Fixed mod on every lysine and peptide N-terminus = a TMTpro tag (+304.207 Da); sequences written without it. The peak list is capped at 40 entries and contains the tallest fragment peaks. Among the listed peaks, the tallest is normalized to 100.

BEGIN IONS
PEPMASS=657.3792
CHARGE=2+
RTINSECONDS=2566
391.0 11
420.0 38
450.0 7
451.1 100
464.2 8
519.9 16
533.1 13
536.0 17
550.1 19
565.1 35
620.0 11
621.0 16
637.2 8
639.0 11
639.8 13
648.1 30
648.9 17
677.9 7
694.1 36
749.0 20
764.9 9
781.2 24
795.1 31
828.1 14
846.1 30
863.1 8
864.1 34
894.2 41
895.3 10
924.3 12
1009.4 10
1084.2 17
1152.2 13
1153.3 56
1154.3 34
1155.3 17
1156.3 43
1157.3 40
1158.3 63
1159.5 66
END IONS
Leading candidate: DLSEGGK
How sure: highly likely, 95%
Molecular formula: C44[13C]14H98N10[15N]4O19
Error: -3.4 ppm
Backbone bonds with an ion: 5 of 6
Order not fixed by the main ion series: none
Annotation: {"391.0": "y5(2+)", "420.0": "b1", "451.1": "y1", "533.1": "b2", "565.1": "y3", "620.0": "b3", "648.1": "parent-H2O(2+)", "694.1": "y4", "749.0": "b4", "781.2": "y5", "863.1": "b6", "894.2": "y6", "895.3": "y6 13C"}

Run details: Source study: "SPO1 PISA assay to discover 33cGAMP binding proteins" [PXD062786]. Taxon: Bacillus phage SPO1. Proteins were digested with trypsin. Mass spectrometer: Orbitrap Eclipse. Fragmentation method: CID. MS2 resolution: low (0.5 m/z tolerance).